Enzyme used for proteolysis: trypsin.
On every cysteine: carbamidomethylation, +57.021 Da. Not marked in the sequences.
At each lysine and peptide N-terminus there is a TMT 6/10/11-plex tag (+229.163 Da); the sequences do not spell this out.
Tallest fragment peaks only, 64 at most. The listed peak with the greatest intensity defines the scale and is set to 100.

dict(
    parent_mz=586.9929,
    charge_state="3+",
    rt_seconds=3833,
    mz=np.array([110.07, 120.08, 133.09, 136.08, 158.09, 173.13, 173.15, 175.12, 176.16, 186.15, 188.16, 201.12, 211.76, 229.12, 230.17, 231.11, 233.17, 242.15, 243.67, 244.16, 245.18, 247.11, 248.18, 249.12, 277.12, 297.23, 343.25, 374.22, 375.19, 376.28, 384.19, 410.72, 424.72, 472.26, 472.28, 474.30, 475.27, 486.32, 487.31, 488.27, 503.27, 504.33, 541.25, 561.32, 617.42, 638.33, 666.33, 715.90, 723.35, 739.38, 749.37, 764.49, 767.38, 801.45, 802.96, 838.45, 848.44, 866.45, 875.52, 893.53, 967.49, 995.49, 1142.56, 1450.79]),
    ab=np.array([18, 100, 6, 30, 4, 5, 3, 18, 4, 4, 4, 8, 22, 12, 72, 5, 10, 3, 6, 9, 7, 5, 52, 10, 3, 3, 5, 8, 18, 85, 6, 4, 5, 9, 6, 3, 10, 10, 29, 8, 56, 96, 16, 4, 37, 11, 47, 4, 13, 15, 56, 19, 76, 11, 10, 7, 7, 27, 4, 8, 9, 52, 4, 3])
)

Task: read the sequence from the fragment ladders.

The precursor, m/z 586.9929 with charge state 3+, has neutral mass 1757.957 Da.

y ladder from the C-terminus, baseline water + proton = 19.018:
y1 376.28: +357.26 = K(+229.16)
y2 504.33: +128.05 = Q
y3 617.42: +113.09 = L/I
y4 764.49: +147.07 = F
y5 893.53: +129.04 = E
Delta (MH+ - last y): 865.43 = residues not identified by this step

b series (read from the N-terminus; start 1.007, a proton):
b2 374.22: +373.21 = tentatively G + S, after taking off the terminal +229.16, order unknown
b3 503.27: +129.05 = E
b4 666.33: +163.06 = Y
b5 767.38: +101.05 = T
b6 866.45: +99.07 = V
b7 995.49: +129.04 = E
b8 1142.56: +147.07 = F
How far from the last b ion to MH+ minus water? 598.39 = residues not identified by this step

These steps get as far as [373.21]EYTVEFLQK, leaving the gaps open. Read L as L or I.

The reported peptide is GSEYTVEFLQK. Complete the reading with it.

373.21 = (tmt)-GS (calculated 373.216)
The whole peptide comes to 1757.961 Da, against 1757.957 measured.

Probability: 99%
Identified fragments: {"y1": 376.28, "y2": 504.33, "y3": 617.42, "y4": 764.49, "y5": 893.53, "b2": 374.22, "b3": 503.27, "b4": 666.33, "b5": 767.38, "b6": 866.45, "b7": 995.49, "b8": 1142.56, "y2-H2O": 486.32, "y2-NH3": 487.31, "y2-NH3^2": 244.16, "y5-H2O": 875.52, "b5-H2O": 749.37, "b6-H2O": 848.44, "a3": 475.27, "a4": 638.33, "a5": 739.38, "a6": 838.45, "a7": 967.49, "internal TV-CO": 173.13, "internal TV": 201.12, "internal VE": 229.12, "internal LQ": 242.15, "internal EF-CO": 249.12, "internal EF": 277.12, "Imm-F": 120.08, "Imm-Y": 136.08, "tag ion": 230.17}